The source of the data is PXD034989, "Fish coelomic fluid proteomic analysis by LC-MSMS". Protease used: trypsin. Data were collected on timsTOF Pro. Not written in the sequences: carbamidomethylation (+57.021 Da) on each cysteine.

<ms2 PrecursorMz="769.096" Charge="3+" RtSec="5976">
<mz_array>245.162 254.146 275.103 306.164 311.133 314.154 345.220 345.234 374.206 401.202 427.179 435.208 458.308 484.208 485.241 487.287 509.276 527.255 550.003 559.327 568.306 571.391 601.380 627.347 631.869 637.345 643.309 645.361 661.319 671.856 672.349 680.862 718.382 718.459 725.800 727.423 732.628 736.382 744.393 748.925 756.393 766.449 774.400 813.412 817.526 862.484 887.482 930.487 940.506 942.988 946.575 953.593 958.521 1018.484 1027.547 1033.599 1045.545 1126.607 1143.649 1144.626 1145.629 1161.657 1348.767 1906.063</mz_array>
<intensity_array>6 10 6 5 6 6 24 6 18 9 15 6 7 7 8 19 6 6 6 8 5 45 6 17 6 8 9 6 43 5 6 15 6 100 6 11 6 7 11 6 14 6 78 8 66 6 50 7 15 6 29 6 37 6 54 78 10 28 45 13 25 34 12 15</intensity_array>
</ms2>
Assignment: ITGEPYLLASVQSEVFLLGLR
Probability correct: 0.99
Alternatives: none found
Matched intensity: 73% | Cleavages seen: 14 of 20 | Measured neutral mass: 2304.266 Da | Residues the ladder does not order: I1-E4, P5-Y6, G19-R21
Fragment assignments: b_3-H2O (254.15) | y_3 (345.22) | int(PYL) (374.21) | b_4 (401.20) | y_4 (458.31) | int(PYLL) (487.29) | y_5 (571.39) | b_6-H2O (643.31) | int(PYLLAS) (645.36) | b_6 (661.32) | y_6 (718.46) | b_7-H2O (756.39) | y_14^2+ (766.45) | b_7 (774.40) | y_7 (817.53) | b_8 (887.48) | b_9-H2O (940.51) | y_8 (946.58) | b_9 (958.52) | b_10-H2O (1027.55) | y_9 (1033.60) | b_10 (1045.55) | b_11-H2O (1126.61) | y_10-H2O (1143.65) | b_11 (1144.63) | y_10 (1161.66)